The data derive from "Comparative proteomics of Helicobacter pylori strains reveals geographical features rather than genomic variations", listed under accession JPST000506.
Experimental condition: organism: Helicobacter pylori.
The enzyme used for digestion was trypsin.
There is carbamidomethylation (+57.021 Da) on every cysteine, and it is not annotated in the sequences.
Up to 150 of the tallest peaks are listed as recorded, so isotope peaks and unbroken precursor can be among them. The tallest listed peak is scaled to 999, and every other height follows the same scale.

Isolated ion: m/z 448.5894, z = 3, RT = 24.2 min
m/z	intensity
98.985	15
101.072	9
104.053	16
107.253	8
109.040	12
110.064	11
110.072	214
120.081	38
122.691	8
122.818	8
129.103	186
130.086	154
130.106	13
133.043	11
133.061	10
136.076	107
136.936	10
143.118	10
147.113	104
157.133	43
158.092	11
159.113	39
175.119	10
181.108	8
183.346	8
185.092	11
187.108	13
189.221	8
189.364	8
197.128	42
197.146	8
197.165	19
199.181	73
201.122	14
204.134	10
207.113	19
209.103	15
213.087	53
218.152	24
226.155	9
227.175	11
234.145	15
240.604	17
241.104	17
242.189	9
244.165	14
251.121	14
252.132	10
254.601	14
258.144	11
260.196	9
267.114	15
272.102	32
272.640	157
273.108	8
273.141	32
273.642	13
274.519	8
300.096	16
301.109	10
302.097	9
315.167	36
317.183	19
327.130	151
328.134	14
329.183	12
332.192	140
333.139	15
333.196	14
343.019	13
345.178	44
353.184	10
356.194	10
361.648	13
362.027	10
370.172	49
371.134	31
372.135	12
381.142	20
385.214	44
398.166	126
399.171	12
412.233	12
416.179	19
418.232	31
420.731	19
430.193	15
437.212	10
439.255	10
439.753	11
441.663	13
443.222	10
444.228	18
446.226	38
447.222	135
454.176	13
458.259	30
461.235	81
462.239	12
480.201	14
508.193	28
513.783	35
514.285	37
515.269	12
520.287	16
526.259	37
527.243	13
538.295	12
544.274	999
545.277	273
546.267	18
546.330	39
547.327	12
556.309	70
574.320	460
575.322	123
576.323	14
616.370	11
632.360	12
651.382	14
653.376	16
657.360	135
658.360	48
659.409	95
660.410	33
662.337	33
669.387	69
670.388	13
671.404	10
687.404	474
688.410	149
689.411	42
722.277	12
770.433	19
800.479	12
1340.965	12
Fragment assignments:
147.113: y1
218.152: y2
332.192: y3
544.274: y5
272.640: y5 2+
657.360: y6
329.183: y6 2+
770.433: y7
514.285: y10 2+
317.183: b3
461.235: b5
574.320: b6
687.404: b7
800.479: b8
129.103: y1-H2O
130.086: y1-NH3
201.122: y2-NH3
315.167: y3-NH3
430.193: y4-NH3
526.259: y5-H2O
527.243: y5-NH3
443.222: b5-H2O
556.309: b6-H2O
669.387: b7-H2O
659.409: a7
185.092: internal PD-CO
199.181: internal II-CO
213.087: internal PD
227.175: internal II
258.144: internal SGI
327.130: internal PDN
333.139: internal TSSG
345.178: internal SSGI
398.166: internal PDNA
439.255: internal IIPD
130.106: y1-H2O isotope
273.141: y5 2+ isotope
273.642: y5 2+ 2nd isotope
328.134: internal PDN isotope
333.196: y3 isotope
399.171: internal PDNA isotope
462.239: b5 isotope
545.277: y5 isotope
575.322: b6 isotope
576.323: b6 2nd isotope
658.360: y6 isotope
660.410: a7 isotope
670.388: b7-H2O isotope
688.410: b7 isotope
689.411: b7 2nd isotope
Proposed sequence: KTSSGIIIPDNAK
Confidence: 99%
Mods: none; Theoretical neutral mass: 1342.7456 Da; Mass error: +0.6 ppm; Cleavages seen: 8 of 12; Organism: Helicobacter pylori; Peptide ends: one end was not made by the enzyme; Stretches of unproven order: K1-S3, S4-G5, P9-D10